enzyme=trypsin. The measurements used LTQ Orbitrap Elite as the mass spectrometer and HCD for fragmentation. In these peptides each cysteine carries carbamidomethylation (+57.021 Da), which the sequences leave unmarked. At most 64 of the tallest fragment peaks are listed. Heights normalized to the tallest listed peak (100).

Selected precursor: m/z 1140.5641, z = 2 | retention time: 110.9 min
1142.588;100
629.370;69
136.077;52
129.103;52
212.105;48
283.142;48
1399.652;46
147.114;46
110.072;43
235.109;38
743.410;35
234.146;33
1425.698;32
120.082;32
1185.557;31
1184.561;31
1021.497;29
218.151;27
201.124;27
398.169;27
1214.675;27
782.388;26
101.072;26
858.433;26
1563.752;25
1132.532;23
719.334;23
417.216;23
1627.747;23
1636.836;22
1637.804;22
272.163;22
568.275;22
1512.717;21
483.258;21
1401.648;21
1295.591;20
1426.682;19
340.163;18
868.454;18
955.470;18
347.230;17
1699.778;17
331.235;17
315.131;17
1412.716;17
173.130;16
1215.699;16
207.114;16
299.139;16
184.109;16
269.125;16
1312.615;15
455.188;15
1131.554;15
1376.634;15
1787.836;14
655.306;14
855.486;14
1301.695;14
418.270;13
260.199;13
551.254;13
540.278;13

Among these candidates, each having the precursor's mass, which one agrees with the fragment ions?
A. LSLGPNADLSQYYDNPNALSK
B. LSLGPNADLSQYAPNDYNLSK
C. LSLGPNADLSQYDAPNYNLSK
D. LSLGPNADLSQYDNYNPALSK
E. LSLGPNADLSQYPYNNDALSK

A; LSLGPNADLSQYYDNPNALSK. Count the b and y ions that match: 14 for A, 10 for B, 10 for C, 12 for D and 11 for E.

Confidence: confident
Peak identities: y1 147.114 | y2 234.146 | y3 347.230 | y4 418.270 | y6 629.370 | y7 743.410 | y8 858.433 | y9 1021.497 | y10 1184.561 | y11 1312.615 | y12 1399.652 | y13 1512.717 | y14 1627.747 | b2 201.124 | y1-H2O 129.103 | y11-NH3 1295.591 | a2 173.130 | p-H2O 2+ 1131.554 | GPN internal 269.125 | ALS internal 272.163 | PNA internal 283.142 | GPNA internal 340.163 | PNAD internal 398.169 | PNALS internal 483.258 | Imm-Q 101.072 | Imm-Y 136.077 | y10 isotope 1185.557